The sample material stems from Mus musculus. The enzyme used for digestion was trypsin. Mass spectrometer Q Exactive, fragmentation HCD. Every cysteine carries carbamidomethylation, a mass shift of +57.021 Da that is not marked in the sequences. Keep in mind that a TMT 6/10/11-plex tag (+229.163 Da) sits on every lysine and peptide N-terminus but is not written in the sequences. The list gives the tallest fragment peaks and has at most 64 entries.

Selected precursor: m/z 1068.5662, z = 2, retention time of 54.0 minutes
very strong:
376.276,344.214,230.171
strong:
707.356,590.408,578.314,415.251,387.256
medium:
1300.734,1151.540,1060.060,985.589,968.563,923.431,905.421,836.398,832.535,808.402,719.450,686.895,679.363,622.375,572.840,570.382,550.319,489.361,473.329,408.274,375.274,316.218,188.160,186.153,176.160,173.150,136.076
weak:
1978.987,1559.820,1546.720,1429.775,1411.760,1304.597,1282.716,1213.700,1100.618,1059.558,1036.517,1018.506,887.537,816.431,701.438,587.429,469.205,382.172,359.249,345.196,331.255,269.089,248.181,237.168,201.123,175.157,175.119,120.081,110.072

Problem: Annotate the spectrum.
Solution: 376.276 = y1, 489.361 = y2, 590.408 = y3, 719.450 = y4, 832.535 = y5, 985.589 = y6, 1100.618 = y7, 1213.700 = y8, 1300.734 = y9, 1429.775 = y10, 344.214 = b1, 415.251 = b2, 578.314 = b3, 707.356 = b4, 836.398 = b5, 923.431 = b6, 1036.517 = b7, 1151.540 = b8, 1304.597 = b9, 1546.720 = b11, 359.249 = y1-NH3, 701.438 = y4-H2O, 968.563 = y6-NH3, 1282.716 = y9-H2O, 1411.760 = y10-H2O, 905.421 = b6-H2O, 1018.506 = b7-H2O, 316.218 = a1, 387.256 = a2, 550.319 = a3, 679.363 = a4, 808.402 = a5, 1059.558 = precursor-H2O^2+, 1060.060 = precursor-NH3^2+, 201.123 = internal SL, 269.089 = internal DH(+15.99), 382.172 = internal LDH(+15.99), 469.205 = internal SLDH(+15.99), 110.072 = immonium H, 136.076 = immonium Y, 230.171 = cleaved tag

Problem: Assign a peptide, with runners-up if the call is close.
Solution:
* NAYEESLDH(+15.99)LETLK | fairly confident

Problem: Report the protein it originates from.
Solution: Myosin-1 (Myh1, Q5SX40), residues 1493 to 1506.